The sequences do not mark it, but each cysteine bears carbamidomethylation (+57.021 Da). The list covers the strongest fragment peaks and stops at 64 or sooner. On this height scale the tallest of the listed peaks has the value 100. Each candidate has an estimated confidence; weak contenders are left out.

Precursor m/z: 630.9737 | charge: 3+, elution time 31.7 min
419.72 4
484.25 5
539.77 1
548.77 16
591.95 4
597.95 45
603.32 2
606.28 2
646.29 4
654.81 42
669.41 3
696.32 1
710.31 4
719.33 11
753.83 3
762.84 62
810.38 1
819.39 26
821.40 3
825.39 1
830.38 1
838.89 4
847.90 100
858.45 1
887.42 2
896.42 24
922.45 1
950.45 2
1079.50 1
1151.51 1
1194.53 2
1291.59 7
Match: VPGLSEPDEEGWRTYR (prob. 99%)
Modifications: none
Elemental formula: C83H123N23O28
Calculated mass: 1889.8908 Da
Matched intensity: 94%
Stretches of unproven order: G11-R16
Fragment matches:
y6++ 419.72
y7++ 484.25
y8++ 548.77
y15+++ 597.95
y9++ 606.28
y10-NH3++ 646.29
y10++ 654.81
y11++ 719.33
y12-H2O++ 753.83
y12++ 762.84
y13-H2O++ 810.38
y13++ 819.39
y14-H2O++ 838.89
y14++ 847.90
y15-H2O++ 887.42
y15++ 896.42
y7-NH3 950.45
y8-NH3 1079.50
y9-NH3 1194.53
y10-NH3 1291.59

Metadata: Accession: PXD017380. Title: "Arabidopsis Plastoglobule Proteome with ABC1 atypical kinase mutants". Source species: Arabidopsis thaliana. Proteolysis was carried out with trypsin. What were the spectra measured on? Q Exactive.